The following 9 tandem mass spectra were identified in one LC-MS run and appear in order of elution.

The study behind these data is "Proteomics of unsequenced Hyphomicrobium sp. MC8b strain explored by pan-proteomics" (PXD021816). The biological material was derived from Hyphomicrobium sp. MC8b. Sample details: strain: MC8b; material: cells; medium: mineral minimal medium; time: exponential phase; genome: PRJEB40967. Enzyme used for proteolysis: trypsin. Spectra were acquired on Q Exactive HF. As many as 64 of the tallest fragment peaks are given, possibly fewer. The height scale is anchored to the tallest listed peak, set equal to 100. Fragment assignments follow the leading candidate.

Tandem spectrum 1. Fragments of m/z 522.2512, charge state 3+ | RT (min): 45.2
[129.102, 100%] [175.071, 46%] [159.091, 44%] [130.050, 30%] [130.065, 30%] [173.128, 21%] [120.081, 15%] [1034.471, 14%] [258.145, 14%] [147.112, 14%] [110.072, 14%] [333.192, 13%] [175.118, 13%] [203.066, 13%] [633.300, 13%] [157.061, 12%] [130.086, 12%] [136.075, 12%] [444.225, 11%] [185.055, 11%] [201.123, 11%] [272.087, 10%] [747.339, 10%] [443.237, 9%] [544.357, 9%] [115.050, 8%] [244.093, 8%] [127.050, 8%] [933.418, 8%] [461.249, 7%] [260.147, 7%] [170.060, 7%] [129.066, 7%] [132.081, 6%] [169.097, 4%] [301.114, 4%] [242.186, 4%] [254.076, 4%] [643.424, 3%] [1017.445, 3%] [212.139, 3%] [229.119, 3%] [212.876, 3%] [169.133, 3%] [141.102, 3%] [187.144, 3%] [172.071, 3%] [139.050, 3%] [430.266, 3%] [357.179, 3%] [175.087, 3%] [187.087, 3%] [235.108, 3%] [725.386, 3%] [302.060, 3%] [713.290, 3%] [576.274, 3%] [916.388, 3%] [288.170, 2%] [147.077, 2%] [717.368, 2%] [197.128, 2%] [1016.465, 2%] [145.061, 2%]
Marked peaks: 129.10 -> y(1)-18; 130.09 -> y(1)-17; 147.11 -> y(1); 159.09 -> W immonium; 175.07 -> a(2); 185.06 -> b(2)-18; 203.07 -> b(2); 272.09 -> b(3)-18; 301.11 -> GDQ internal; 333.19 -> y(2); 430.27 -> SLKT internal; 443.24 -> y(3)-18; 444.23 -> y(3)-17; 461.25 -> y(3); 576.27 -> y(4); 633.30 -> y(5); 747.34 -> y(6); 916.39 -> y(7)-17; 933.42 -> y(7); 1016.47 -> y(8)-18; 1017.45 -> y(8)-17; 1034.47 -> y(8)
Best match: DSSLKTWNGDQWK (confident)

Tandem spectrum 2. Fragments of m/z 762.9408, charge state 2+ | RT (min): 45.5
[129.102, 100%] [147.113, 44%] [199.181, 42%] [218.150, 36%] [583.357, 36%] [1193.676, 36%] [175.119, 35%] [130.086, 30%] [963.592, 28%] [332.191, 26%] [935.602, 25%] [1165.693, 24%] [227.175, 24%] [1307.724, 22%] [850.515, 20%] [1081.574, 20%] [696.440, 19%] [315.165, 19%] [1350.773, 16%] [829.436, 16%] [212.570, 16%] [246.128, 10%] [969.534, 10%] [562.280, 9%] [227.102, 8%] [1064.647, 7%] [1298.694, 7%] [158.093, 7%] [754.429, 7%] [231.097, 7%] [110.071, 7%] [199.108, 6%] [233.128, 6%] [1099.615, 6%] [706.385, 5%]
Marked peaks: 129.10 -> y(1)-18; 130.09 -> y(1)-17; 147.11 -> y(1); 199.18 -> a(2); 218.15 -> y(2); 227.18 -> b(2); 231.10 -> TE internal; 315.17 -> y(3)-17; 332.19 -> y(3); 562.28 -> y(5); 583.36 -> b(5); 696.44 -> b(6); 754.43 -> p-17^2; 829.44 -> y(8); 850.52 -> b(8); 935.60 -> a(9); 963.59 -> b(9); 1064.65 -> b(10); 1165.69 -> a(11); 1193.68 -> b(11); 1298.69 -> y(12); 1307.72 -> b(12)
Best match: ILAERLPGITENAK (confident)

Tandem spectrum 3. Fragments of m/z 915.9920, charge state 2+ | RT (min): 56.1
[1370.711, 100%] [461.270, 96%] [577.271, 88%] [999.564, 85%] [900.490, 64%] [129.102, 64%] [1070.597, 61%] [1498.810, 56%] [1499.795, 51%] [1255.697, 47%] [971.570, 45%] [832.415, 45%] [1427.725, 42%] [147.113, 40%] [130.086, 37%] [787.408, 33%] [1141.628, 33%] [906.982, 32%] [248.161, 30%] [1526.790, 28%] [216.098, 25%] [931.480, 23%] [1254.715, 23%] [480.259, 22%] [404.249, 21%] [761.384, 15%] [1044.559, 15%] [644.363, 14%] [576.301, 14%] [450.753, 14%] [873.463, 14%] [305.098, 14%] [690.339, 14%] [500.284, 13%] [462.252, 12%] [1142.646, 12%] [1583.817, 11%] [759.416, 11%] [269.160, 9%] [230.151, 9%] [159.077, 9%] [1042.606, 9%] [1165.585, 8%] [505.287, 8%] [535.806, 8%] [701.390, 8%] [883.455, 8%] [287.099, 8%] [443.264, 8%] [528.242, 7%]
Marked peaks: 129.10 -> y(1)-18; 130.09 -> y(1)-17; 147.11 -> y(1); 159.08 -> b(2); 230.15 -> y(2)-18; 248.16 -> y(2); 287.10 -> NDG internal; 404.25 -> y(4); 443.26 -> y(5)-18; 461.27 -> y(5); 462.25 -> b(4); 500.28 -> b(9)^2; 535.81 -> b(10)^2; 576.30 -> y(6); 577.27 -> b(5); 690.34 -> y(7); 759.42 -> a(7); 761.38 -> y(8); 787.41 -> b(7); 832.42 -> y(9); 883.46 -> b(8)-17; 900.49 -> b(8); 906.98 -> p-18^2; 931.48 -> y(10); 971.57 -> a(9); 999.56 -> b(9); 1042.61 -> a(10); 1044.56 -> y(11); 1070.60 -> b(10); 1141.63 -> b(11); 1254.72 -> y(13); 1255.70 -> b(12); 1370.71 -> b(13); 1427.73 -> b(14); 1526.79 -> b(15); 1583.82 -> b(16)
Best match: TGFRDPILVAANDGVGTK (confident)

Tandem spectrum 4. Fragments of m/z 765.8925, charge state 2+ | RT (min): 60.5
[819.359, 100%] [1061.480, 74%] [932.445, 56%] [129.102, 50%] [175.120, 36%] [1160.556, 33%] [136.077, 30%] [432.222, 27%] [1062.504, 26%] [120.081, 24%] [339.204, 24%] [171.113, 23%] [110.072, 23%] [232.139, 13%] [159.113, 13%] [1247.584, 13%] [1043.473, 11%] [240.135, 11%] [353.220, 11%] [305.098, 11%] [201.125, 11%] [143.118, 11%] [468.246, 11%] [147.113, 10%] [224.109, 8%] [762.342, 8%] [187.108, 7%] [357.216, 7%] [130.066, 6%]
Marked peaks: 143.12 -> a(2); 159.11 -> SV-28 internal; 171.11 -> b(2); 175.12 -> y(1); 187.11 -> SV internal; 201.13 -> LS internal; 232.14 -> y(2); 353.22 -> b(4)-18; 357.22 -> GLSV internal; 432.22 -> y(4); 762.34 -> y(7); 819.36 -> y(8); 932.45 -> y(9); 1043.47 -> y(10)-18; 1061.48 -> y(10); 1160.56 -> y(11); 1247.58 -> y(12)
Best match: LGLSVEIGNTDAEGR (confident)

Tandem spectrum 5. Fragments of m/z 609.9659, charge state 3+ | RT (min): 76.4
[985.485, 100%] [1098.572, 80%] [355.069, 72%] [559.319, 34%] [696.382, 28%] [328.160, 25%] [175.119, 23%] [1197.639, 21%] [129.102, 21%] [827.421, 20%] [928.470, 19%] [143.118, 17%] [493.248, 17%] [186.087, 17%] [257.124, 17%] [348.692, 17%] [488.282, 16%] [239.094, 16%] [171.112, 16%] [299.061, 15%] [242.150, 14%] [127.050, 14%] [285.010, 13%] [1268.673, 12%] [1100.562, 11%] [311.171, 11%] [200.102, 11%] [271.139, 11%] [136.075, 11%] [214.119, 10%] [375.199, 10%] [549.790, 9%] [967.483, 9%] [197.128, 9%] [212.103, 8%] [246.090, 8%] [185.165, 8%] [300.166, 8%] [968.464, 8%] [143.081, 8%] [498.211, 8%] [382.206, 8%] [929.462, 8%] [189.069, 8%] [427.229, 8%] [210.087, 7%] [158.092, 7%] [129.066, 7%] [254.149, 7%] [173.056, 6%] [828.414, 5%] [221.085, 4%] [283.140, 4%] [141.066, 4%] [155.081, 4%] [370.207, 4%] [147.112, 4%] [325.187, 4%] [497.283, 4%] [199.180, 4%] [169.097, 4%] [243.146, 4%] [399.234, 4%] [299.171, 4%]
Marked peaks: 129.07 -> GA internal; 143.08 -> AA internal; 143.12 -> AV-28 internal; 158.09 -> y(1)-17; 171.11 -> AV internal; 173.06 -> b(2); 175.12 -> y(1); 186.09 -> GGA internal; 189.07 -> MG internal; 200.10 -> GAA internal; 214.12 -> AAA internal; 242.15 -> AAV internal; 246.09 -> MGG internal; 257.12 -> GGAA internal; 271.14 -> GAAA internal; 348.69 -> y(6)^2; 375.20 -> y(3); 488.28 -> y(4); 493.25 -> y(9)^2; 549.79 -> y(10)^2; 559.32 -> y(5); 696.38 -> y(6); 827.42 -> y(7); 828.41 -> y(17)^2; 928.47 -> y(8); 967.48 -> y(9)-18; 968.46 -> y(9)-17; 985.49 -> y(9); 1098.57 -> y(10); 1197.64 -> y(11); 1268.67 -> y(12)
Best match: GDMGGAAAVIGTMHALAER (confident)

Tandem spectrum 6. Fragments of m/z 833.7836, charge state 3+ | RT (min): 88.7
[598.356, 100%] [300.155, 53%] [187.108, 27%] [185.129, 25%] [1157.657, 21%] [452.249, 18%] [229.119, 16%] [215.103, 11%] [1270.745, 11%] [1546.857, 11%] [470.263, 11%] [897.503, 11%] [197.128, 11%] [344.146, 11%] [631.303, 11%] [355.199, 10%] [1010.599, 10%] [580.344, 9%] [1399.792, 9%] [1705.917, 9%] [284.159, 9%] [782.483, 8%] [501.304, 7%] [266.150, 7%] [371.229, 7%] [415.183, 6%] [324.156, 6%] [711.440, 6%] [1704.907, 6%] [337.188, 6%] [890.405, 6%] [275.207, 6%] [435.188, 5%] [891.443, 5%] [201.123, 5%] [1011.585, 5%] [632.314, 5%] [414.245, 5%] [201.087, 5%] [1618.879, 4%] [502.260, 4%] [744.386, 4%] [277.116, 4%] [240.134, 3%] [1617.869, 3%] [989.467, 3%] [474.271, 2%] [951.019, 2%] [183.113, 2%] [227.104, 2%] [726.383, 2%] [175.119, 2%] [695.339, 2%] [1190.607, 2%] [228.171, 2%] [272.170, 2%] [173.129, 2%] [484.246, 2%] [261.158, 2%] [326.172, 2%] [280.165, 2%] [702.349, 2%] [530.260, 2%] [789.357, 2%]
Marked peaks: 185.13 -> b(2); 187.11 -> VS internal; 197.13 -> PV internal; 201.09 -> EA internal; 201.12 -> LD-28 internal; 215.10 -> DV internal; 227.10 -> PE internal; 229.12 -> LD internal; 261.16 -> IF internal; 266.15 -> PVS-18 internal; 275.21 -> y(2); 277.12 -> FE internal; 284.16 -> PVS internal; 300.16 -> b(3); 324.16 -> PPE internal; 337.19 -> PEK-18 internal; 344.15 -> DVE internal; 355.20 -> PEK internal; 415.18 -> DVEA internal; 435.19 -> SAFE internal; 452.25 -> PPEK internal; 501.30 -> y(4); 580.34 -> y(5)-18; 598.36 -> y(5); 711.44 -> y(6); 782.48 -> y(7); 897.50 -> y(8); 951.02 -> y(17)^2; 1010.60 -> y(9); 1157.66 -> y(10); 1270.75 -> y(11); 1399.79 -> y(12); 1546.86 -> y(13); 1617.87 -> y(14); 1618.88 -> y(14) M+1; 1704.91 -> y(15); 1705.92 -> y(15) M+1
Best match: ALDVEAPVSAFEIFLDALPPEKK (confident)

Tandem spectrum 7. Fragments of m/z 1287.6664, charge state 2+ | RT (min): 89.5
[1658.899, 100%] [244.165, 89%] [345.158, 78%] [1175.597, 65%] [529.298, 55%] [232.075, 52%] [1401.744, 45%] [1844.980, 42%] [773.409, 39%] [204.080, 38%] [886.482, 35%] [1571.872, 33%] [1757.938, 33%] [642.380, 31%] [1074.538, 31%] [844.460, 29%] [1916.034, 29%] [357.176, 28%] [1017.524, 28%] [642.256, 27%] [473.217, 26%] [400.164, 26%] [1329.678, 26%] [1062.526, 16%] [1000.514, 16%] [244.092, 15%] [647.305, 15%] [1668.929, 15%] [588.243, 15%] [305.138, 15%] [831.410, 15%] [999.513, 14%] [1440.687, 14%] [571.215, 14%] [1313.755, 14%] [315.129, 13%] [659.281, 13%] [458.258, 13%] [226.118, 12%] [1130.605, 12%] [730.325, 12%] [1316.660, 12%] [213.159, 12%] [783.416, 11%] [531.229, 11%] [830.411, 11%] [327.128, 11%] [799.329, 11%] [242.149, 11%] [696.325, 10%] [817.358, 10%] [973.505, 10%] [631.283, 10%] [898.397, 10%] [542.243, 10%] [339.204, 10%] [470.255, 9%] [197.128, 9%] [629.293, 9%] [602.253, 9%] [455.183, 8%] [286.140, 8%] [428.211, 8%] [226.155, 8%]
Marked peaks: 197.13 -> VP internal; 204.08 -> a(2); 226.16 -> y(2)-18; 232.08 -> b(2); 242.15 -> LQ internal; 244.09 -> QD internal; 244.17 -> y(2); 286.14 -> ADV internal; 315.13 -> QDA internal; 345.16 -> b(3); 357.18 -> LQD internal; 428.21 -> ALQD internal; 458.26 -> y(4); 473.22 -> b(4); 529.30 -> y(5); 571.22 -> b(5)-17; 588.24 -> b(5); 631.28 -> a(6); 642.26 -> b(6)-17; 642.38 -> y(6); 659.28 -> b(6); 730.33 -> b(7); 773.41 -> y(7); 799.33 -> b(8)-18; 817.36 -> b(8); 844.46 -> y(8); 898.40 -> b(9)-18; 973.51 -> y(9); 1074.54 -> y(10); 1175.60 -> y(11); 1401.74 -> y(13); 1571.87 -> y(15); 1658.90 -> y(16); 1757.94 -> y(17); 1844.98 -> y(18); 1916.03 -> y(19)
Best match: C[Carbamidomethyl]ALQDAASVSGLLITTEAMIADVPK (confident)

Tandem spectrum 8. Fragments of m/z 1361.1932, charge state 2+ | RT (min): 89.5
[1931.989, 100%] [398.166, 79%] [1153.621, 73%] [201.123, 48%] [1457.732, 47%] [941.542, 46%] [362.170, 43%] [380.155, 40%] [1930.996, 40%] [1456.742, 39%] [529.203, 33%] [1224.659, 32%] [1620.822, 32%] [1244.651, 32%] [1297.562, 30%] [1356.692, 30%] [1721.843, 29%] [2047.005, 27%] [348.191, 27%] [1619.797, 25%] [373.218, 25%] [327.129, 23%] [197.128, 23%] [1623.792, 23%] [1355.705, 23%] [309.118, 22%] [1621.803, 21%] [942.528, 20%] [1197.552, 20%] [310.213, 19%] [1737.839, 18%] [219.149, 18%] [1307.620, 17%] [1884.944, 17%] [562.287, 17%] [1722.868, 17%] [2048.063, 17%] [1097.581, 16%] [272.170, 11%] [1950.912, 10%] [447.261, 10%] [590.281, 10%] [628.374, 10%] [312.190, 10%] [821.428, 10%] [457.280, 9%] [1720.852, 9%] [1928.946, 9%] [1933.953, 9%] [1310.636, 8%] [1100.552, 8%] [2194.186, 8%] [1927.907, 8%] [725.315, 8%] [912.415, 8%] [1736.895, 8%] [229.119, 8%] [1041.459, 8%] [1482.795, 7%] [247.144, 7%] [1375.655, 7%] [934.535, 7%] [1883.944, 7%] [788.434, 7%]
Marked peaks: 309.12 -> b(3)-18; 327.13 -> b(3); 380.16 -> b(4)-18; 398.17 -> b(4); 447.26 -> y(4)-17; 457.28 -> PVIF internal; 529.20 -> b(5); 725.32 -> b(7); 821.43 -> y(7); 934.54 -> y(8); 1153.62 -> y(20)-18^2; 1307.62 -> y(11); 1623.79 -> y(14); 1736.90 -> y(15); 1883.94 -> y(16)
Best match: [Gln->pyro-Glu]-QQSAMPVIFLTSKDEEIDELFGLK (fairly confident)

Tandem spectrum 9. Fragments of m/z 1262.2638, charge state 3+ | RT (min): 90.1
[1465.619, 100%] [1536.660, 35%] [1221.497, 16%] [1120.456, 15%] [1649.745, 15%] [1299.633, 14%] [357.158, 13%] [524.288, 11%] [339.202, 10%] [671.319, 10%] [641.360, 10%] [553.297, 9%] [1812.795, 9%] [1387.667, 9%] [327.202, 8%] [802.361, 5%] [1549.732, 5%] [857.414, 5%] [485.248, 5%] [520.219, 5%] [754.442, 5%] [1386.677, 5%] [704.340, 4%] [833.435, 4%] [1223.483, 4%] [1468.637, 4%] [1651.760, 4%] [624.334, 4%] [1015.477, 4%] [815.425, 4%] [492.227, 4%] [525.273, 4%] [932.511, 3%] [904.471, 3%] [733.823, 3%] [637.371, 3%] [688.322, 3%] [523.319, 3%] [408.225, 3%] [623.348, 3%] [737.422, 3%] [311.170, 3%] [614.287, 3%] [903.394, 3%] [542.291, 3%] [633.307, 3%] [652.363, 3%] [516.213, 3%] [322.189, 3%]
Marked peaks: 322.19 -> y(2); 357.16 -> PMQ internal; 485.25 -> y(3); 520.22 -> PMQY internal; 614.29 -> y(4); 633.31 -> PMQYL internal; 671.32 -> y(5); 704.34 -> PMQYLA internal; 802.36 -> y(6); 815.43 -> b(8)-18; 833.44 -> b(8); 903.39 -> y(7); 932.51 -> b(9); 1120.46 -> y(9); 1221.50 -> y(10); 1465.62 -> y(12); 1536.66 -> y(13); 1649.75 -> y(14); 1812.80 -> y(15)
Best match: GALEYSIVVAATASDPAPMQYLAPFTGC[Carbamidomethyl]TMGEYFR (fairly confident)